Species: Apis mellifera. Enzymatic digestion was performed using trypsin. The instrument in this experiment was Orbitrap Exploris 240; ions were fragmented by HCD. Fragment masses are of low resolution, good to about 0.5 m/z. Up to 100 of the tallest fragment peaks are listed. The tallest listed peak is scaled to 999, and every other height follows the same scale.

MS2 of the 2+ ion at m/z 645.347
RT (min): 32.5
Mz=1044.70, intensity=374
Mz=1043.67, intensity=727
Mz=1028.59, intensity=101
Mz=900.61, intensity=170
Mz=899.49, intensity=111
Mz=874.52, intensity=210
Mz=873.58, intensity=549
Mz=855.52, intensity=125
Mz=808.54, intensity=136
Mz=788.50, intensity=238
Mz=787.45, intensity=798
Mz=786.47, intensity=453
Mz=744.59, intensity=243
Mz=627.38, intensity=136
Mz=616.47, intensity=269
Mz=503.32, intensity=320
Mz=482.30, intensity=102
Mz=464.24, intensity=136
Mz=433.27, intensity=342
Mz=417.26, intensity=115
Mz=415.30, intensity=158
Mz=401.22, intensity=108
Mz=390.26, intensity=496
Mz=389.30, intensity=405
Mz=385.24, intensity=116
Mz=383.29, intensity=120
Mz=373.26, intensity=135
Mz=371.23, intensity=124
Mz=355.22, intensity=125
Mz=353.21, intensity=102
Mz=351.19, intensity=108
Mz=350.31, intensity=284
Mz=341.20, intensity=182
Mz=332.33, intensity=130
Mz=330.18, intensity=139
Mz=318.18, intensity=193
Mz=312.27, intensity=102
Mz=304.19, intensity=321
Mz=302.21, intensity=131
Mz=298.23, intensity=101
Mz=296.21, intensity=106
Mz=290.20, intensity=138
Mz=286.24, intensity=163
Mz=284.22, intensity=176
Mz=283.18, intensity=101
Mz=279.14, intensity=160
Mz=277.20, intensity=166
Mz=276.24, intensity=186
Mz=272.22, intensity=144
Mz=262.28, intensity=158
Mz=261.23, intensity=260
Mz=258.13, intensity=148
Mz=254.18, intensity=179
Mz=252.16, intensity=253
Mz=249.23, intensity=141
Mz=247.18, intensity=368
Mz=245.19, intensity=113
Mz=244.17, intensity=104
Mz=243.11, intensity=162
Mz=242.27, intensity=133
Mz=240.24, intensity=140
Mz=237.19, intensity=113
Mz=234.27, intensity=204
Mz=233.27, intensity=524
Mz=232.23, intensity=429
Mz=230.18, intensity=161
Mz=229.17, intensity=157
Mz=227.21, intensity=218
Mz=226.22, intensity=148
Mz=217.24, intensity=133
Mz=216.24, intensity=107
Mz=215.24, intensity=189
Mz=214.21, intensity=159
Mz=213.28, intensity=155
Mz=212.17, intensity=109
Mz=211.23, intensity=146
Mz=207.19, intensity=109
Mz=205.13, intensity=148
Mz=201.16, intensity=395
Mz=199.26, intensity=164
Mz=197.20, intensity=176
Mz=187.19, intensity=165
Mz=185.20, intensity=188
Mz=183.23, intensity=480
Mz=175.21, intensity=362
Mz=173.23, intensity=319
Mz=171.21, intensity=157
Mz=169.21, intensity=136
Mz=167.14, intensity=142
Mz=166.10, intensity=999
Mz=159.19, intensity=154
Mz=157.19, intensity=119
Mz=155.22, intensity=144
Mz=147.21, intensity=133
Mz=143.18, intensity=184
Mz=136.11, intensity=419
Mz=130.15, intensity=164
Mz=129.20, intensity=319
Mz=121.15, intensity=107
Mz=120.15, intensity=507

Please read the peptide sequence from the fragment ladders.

The 2+ precursor at m/z 645.347 corresponds to a neutral mass of 1288.679 Da.

y ladder as read from the C-terminus, with water plus a proton (19.018) as the base:
y1 175.21: +156.19 = R
y3 390.26: +215.05 = a gap that could be K/Q + S, or N + T
y4 503.32: +113.06 = L/I
y5 616.47: +113.15 = L/I
y6 744.59: +128.12 = K/Q
y7 873.58: +128.99 = E
y9 1043.67: +170.09 = a gap that could be A + V, or G + L/I
Delta mass, final y ion to intact peptide (MH+): 246.02 = a gap that could be D + M, or F + V, or M(+15.99) + V

The b series goes from the N-terminus, and its starting value is a proton (1.007):
b2 247.18: +246.17 = a gap that could be D + M, or F + V, or M(+15.99) + V
b3 304.19: +57.01 = G
b4 417.26: +113.07 = L/I
b ion 787.45: +370.19 = a gap (residues unknown)
b ion 900.61: +113.16 = L/I
Step from the final b ion to the whole peptide (MH+ - H2O): 371.07 = a gap (residues unknown)

Result: <246.17>GLE(K/Q)LL<215.05>R, incomplete where a mass is shown. L is written for L/I.

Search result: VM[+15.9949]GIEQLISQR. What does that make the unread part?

- VM[+15.9949]: calculated 246.104, observed 246.17
- SQ: calculated 215.091, observed 215.05
Whole peptide: calculated 1288.681 Da, measured 1288.679.

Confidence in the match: almost certain
Ion assignments:
157.19: y(1)-H2O
175.21: y(1)
229.17: b(2)-H2O
247.18: b(2)
276.24: a(3)
286.24: y(2)-NH3 or b(3)-H2O
304.19: b(3)
389.30: a(4)
390.26: y(3)
417.26: b(4)
503.32: y(4)
616.47: y(5)
744.59: y(6)
787.45: b(7)
788.50: b(7) M+1
855.52: y(7)-H2O
873.58: y(7)
874.52: y(7) M+1
900.61: b(8)
1043.67: y(9)
1044.70: y(9) M+1